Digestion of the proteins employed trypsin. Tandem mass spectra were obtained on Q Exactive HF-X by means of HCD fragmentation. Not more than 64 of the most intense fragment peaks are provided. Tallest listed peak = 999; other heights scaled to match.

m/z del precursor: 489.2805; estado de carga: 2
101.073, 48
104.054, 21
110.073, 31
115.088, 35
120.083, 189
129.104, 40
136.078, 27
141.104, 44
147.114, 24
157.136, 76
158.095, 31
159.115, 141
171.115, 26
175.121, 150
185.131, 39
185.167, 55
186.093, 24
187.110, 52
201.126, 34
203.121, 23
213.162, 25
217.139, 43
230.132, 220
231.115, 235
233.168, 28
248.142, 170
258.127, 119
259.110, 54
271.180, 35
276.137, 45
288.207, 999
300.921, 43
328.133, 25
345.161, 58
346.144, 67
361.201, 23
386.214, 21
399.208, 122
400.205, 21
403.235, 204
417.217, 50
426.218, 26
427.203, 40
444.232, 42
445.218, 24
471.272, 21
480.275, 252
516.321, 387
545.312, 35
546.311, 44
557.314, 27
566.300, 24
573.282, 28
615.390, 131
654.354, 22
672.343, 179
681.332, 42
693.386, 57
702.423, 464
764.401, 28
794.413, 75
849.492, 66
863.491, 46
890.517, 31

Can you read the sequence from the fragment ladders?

A neutral mass of 976.546 Da follows from the precursor at m/z 489.2805 with charge 2+.

y-ion series, C-terminus onward, starting at 19.018 (water plus a proton):
y1 175.121: +156.103 = R
y2 288.207: +113.086 = L/I
y3 403.235: +115.028 = D
y4 516.321: +113.086 = L/I
y5 615.390: +99.069 = V
y6 702.423: +87.033 = S
y7 849.492: +147.069 = F
From: last y ion; to: whole peptide (MH+); difference: 128.06 = Q

Record: peptide QFSVIDLR, matched; mass 976.534 Da, calculated. The steps do not tell L from I, so the letters chosen there are not shown by the ladders.

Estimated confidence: near certain
Explained peaks: 175.121 -> y1; 288.207 -> y2; 403.235 -> y3; 516.321 -> y4; 615.390 -> y5; 702.423 -> y6; 849.492 -> y7; 276.137 -> b2; 158.095 -> y1-NH3; 271.180 -> y2-NH3; 258.127 -> b2-H2O; 259.110 -> b2-NH3; 345.161 -> b3-H2O; 346.144 -> b3-NH3; 444.232 -> b4-H2O; 445.218 -> b4-NH3; 557.314 -> b5-H2O; 672.343 -> b6-H2O; 101.073 -> a1; 248.142 -> a2; 480.275 -> p-H2O++; 159.115 -> internal SV-CO; 185.167 -> internal VI-CO; 187.110 -> internal SV; 213.162 -> internal VI; 120.083 -> immonium F